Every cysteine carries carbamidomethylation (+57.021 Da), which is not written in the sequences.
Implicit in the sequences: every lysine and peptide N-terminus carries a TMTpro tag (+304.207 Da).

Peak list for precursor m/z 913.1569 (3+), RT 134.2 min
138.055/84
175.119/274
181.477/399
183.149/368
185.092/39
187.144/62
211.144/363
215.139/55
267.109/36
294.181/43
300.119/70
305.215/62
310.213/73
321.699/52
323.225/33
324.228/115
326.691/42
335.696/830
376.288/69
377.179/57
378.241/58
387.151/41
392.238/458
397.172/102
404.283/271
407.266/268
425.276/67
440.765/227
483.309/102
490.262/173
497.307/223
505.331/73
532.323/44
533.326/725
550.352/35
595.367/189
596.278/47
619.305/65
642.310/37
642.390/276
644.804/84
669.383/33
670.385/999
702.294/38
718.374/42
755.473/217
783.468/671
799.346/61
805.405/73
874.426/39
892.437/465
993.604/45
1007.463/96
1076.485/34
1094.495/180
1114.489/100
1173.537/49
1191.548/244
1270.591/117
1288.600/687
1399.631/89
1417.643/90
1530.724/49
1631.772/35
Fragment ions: 175.12 = y1, 183.15 = int(LP-CO), 185.09 = int(PS), 187.14 = int(LT-CO), 211.14 = int(LP), 215.14 = int(LT), 267.11 = int(EH), 300.12 = int(PSD), 305.22 = tag ion, 324.23 = int(LPL), 326.69 = b3-H2O 2+, 335.70 = b3 2+, 376.29 = a1, 377.18 = y3, 387.15 = int(PSDS), 392.24 = b4 2+, 397.17 = int(PPSD), 404.28 = b1, 425.28 = int(PLLT), 440.77 = b5 2+, 490.26 = y4, 497.31 = b6 2+, 505.33 = a2, 533.33 = b2, 595.37 = b8-H2O 2+, 596.28 = y11 2+, 619.31 = y5, 642.39 = a3, 644.80 = y12 2+, 670.39 = b3, 718.37 = y6, 755.47 = a4, 783.47 = b4, 805.41 = y7, 874.43 = y8-H2O, 892.44 = y8, 993.60 = b6, 1007.46 = y9, 1076.49 = y10-H2O, 1094.50 = y10, 1173.54 = y11-H2O, 1191.55 = y11, 1270.59 = y12-H2O, 1288.60 = y12, 1399.63 = y13-H2O, 1417.64 = y13, 1530.72 = y14, 1631.77 = y15
Likeliest peptide: VEHLPLLTIEPPSDSSVELSDR - high
PTMs: only the fixed ones
Formula: C114[13C]7H198N28[15N]2O41
Theoretical neutral mass: 2736.4506 Da
Intensity explained: 87%
Bond coverage: 20 of 21
Measured neutral mass: 2736.449 Da
Order taken from the database: S20-D21

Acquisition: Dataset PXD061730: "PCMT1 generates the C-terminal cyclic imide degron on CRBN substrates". The study's record names Homo sapiens and Mus musculus. The sample: run type: fraction series; material: hippocampus; tmt channels: wild type and Crbn knockout mice (4 each); fraction: 7. Peptides were generated by digestion with trypsin. Instrument and fragmentation method: Orbitrap Eclipse, HCD.